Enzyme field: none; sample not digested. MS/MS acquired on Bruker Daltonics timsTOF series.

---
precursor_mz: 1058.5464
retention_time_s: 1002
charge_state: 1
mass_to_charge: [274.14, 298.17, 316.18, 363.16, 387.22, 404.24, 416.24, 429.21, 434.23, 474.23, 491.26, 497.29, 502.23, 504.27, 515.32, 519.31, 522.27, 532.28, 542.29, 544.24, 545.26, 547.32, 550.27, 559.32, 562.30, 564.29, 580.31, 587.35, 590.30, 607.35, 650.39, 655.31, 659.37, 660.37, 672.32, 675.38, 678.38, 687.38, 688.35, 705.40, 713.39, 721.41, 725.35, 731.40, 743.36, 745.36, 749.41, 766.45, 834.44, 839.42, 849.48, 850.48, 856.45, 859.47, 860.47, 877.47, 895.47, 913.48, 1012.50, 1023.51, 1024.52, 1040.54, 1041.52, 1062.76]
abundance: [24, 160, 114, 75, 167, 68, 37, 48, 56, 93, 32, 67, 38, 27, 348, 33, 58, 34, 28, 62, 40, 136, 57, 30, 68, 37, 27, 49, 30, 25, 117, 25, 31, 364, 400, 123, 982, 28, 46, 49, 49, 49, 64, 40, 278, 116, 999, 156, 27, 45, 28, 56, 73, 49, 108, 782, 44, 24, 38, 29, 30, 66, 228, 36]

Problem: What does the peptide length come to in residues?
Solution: Length: 9 residues.

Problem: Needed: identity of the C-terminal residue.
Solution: Tyrosine, i.e. Y.

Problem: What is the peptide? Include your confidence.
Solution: TTIAKYAQY - confident, 99%

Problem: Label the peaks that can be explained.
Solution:
- b3, 316.18
- y3-H2O, 363.16
- b4, 387.22
- internal AKYA, 434.23
- internal KYAQ, 491.26
- b5, 515.32
- y4, 544.24
- a6, 650.39
- y5-NH3, 655.31
- b6-H2O, 660.37
- y5, 672.32
- b6, 678.38
- a7, 721.41
- b7-H2O, 731.40
- y6, 743.36
- b7, 749.41
- y7-NH3, 839.42
- a8, 849.48
- y7, 856.45
- b8-H2O, 859.47
- b8, 877.47
- precursor-H2O, 1040.54
- precursor-NH3, 1041.52

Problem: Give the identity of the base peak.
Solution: For m/z 749.41, the assignment is b7: the first 7 residues (TTIAKYA), charge 1+.

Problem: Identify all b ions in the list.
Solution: b3, b4, b5, b6, b7 and b8.

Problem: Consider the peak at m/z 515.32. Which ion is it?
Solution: The annotation at m/z 515.32 is b5, which stands for the first 5 residues (TTIAK), charge 1+.

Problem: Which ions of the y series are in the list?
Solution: y4, y5, y6 and y7.